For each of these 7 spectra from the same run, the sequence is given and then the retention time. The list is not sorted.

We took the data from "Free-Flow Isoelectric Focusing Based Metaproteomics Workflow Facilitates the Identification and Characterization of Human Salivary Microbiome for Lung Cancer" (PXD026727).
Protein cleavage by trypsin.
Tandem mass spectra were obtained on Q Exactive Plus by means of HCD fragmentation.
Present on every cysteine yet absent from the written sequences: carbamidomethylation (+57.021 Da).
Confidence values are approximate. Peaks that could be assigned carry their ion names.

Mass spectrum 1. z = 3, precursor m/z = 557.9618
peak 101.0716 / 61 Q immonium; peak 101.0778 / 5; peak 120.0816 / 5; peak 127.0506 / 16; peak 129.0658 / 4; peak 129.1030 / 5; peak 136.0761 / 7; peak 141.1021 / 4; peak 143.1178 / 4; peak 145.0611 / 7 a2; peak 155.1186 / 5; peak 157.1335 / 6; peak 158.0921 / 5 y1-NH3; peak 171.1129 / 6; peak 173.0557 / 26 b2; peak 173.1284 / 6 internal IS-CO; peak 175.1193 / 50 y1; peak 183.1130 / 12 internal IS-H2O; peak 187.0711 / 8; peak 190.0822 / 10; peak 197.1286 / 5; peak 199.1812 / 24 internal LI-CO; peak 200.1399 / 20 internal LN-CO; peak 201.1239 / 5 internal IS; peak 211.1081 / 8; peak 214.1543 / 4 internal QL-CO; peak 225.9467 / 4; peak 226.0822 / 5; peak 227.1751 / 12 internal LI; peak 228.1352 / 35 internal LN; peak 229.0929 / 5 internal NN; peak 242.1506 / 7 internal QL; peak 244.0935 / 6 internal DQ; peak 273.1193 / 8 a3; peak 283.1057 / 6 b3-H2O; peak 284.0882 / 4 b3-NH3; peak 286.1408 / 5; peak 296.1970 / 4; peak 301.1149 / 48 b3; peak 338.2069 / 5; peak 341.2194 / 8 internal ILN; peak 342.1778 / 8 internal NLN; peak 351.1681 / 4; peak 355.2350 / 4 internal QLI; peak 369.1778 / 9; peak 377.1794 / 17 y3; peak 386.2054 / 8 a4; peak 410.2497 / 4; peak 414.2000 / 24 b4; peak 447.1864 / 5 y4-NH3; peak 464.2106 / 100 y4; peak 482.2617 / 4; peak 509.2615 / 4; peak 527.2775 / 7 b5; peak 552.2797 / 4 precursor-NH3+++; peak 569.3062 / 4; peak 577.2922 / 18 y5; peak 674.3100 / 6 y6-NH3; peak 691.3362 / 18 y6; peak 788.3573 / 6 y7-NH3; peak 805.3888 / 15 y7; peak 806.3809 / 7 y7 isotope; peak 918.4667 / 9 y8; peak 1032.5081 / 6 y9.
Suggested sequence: GDQLILNLNNISSDR (99%)
Eluted at 97.4 min

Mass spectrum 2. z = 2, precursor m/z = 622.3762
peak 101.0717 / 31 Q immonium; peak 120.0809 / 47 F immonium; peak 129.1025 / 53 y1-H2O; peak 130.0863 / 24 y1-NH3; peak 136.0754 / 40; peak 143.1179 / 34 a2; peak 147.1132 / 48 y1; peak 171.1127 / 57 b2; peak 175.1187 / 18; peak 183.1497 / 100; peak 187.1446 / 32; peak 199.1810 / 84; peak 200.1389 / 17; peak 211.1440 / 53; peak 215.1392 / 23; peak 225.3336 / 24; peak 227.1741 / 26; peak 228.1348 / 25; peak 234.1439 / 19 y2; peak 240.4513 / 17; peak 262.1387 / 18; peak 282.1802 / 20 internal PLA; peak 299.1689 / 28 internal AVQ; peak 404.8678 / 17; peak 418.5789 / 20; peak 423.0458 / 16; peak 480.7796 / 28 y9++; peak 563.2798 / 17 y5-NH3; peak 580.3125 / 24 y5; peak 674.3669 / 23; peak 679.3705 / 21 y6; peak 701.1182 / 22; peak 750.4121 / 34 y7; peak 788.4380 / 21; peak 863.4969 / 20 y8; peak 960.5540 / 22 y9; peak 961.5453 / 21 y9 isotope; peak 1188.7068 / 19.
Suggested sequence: IGLPLAVQFASK (99%)
Eluted at 107.3 min

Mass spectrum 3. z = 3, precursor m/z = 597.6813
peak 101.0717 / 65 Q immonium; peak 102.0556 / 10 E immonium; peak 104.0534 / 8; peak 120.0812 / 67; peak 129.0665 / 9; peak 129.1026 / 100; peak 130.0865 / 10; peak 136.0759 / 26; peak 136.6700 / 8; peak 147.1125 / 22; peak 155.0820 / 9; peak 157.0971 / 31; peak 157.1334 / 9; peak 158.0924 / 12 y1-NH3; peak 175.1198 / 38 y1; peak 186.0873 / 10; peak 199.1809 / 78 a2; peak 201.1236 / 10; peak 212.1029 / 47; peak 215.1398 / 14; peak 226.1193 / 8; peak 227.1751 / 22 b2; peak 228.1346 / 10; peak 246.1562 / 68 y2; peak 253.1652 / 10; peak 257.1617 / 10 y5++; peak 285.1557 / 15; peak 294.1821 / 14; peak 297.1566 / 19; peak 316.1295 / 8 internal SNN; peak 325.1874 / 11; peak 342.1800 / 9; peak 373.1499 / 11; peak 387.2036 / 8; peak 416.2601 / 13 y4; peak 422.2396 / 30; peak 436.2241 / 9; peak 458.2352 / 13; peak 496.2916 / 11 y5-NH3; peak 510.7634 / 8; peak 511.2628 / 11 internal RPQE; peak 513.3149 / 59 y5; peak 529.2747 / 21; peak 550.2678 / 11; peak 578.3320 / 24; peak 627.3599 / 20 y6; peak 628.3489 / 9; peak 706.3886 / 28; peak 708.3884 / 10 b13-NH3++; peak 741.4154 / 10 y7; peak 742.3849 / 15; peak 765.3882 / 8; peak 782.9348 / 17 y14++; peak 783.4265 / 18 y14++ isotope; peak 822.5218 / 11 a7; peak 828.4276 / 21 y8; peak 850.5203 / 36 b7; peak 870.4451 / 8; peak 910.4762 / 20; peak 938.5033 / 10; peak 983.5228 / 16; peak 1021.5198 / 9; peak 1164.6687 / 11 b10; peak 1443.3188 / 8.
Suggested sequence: IILRPQEISNNPGIAR (99%)
Eluted at 53.8 min

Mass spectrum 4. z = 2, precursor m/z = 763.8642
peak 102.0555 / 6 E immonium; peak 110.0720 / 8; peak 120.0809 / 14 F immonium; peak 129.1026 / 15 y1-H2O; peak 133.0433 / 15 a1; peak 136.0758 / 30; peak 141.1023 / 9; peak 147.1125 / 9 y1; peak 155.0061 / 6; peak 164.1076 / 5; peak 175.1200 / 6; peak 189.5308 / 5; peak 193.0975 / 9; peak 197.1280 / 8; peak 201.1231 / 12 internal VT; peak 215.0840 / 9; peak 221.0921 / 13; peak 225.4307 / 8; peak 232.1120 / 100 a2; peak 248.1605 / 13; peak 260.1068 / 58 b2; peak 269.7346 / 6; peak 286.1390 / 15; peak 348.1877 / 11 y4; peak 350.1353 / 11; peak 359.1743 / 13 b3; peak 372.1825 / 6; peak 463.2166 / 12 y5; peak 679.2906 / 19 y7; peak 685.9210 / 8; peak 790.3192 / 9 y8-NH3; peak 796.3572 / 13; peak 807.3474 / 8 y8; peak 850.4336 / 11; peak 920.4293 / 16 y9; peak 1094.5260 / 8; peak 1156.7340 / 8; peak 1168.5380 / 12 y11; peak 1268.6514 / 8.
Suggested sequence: CVVTFLQSEDGSGK (99%)
Eluted at 54.3 min

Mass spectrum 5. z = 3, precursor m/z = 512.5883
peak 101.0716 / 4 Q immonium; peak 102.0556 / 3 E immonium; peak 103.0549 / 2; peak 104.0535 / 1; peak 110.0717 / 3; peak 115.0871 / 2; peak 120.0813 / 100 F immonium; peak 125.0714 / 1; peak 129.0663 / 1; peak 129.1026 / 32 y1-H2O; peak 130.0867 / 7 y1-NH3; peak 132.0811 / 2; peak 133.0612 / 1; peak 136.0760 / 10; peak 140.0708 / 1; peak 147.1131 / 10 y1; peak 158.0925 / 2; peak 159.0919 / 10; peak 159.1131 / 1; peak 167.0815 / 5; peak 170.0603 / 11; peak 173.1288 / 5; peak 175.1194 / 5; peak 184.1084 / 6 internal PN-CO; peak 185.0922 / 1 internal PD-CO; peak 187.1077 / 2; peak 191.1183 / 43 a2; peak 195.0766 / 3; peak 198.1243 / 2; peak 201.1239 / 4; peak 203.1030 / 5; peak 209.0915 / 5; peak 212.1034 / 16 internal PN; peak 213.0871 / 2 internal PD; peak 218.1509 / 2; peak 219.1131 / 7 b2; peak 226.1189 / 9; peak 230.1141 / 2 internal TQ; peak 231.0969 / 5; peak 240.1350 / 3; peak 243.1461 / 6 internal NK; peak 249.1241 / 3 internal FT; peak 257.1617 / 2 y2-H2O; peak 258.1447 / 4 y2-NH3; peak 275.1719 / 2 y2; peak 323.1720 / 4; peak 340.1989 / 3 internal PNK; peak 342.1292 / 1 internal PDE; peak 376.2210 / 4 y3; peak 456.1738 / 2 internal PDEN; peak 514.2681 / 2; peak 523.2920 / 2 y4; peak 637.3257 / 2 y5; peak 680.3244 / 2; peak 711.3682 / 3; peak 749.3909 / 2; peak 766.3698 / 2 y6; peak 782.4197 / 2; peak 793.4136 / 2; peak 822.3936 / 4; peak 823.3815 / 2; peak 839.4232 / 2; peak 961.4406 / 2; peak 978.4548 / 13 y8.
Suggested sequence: AFPNKPDENFTQK (99%)
Eluted at 15.7 min

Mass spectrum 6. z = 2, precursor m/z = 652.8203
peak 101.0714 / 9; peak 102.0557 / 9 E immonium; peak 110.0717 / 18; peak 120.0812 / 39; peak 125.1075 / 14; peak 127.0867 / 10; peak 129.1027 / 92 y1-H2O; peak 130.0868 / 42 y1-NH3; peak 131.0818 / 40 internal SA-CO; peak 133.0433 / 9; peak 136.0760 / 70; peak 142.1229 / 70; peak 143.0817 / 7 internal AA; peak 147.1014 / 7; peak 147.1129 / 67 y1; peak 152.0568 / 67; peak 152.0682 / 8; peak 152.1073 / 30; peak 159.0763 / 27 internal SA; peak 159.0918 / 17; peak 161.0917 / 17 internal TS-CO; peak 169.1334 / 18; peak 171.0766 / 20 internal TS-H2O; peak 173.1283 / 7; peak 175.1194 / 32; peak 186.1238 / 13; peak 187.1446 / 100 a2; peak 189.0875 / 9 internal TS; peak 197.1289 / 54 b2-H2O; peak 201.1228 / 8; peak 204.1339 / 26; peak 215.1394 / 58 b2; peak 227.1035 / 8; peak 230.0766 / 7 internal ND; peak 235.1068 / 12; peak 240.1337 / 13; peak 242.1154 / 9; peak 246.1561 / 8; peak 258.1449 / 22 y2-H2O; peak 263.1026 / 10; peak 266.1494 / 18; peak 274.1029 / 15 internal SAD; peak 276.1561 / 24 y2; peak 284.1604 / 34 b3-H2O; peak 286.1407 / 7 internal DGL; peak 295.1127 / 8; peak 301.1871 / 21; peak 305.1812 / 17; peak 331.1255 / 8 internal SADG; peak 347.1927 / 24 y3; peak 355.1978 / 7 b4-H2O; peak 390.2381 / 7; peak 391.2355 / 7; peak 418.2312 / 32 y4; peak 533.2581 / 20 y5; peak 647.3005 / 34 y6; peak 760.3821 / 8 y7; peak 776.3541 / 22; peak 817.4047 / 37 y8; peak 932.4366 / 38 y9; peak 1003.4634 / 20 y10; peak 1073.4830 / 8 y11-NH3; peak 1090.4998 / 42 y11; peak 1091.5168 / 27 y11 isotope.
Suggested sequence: LTSADGLNDAAEK (99%)
Eluted at 11.6 min

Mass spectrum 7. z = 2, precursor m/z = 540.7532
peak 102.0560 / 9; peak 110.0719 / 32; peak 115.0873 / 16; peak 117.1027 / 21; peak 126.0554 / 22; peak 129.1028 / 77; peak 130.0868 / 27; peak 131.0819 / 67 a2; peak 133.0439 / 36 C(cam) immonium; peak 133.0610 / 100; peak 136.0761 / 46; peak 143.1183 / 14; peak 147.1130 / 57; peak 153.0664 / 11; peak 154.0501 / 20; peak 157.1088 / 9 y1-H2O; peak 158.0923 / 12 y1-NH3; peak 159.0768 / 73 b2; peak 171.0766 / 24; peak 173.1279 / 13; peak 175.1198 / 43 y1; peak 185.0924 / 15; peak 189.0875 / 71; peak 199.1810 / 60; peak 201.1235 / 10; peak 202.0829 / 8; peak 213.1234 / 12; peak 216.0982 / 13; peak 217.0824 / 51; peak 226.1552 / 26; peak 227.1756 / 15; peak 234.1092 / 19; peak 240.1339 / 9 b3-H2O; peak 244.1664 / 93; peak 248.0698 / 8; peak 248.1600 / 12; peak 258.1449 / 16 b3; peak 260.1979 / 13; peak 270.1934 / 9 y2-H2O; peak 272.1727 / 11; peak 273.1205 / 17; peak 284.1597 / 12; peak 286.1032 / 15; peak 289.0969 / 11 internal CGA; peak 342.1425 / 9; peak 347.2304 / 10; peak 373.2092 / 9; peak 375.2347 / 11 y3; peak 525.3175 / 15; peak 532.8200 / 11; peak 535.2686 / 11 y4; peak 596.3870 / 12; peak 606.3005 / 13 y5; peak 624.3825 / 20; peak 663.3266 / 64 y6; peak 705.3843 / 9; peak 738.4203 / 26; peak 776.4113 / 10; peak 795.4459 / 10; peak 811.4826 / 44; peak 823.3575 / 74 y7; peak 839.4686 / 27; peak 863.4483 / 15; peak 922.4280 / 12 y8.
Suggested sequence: SAVCGACSIR (99%)
Eluted at 8.8 min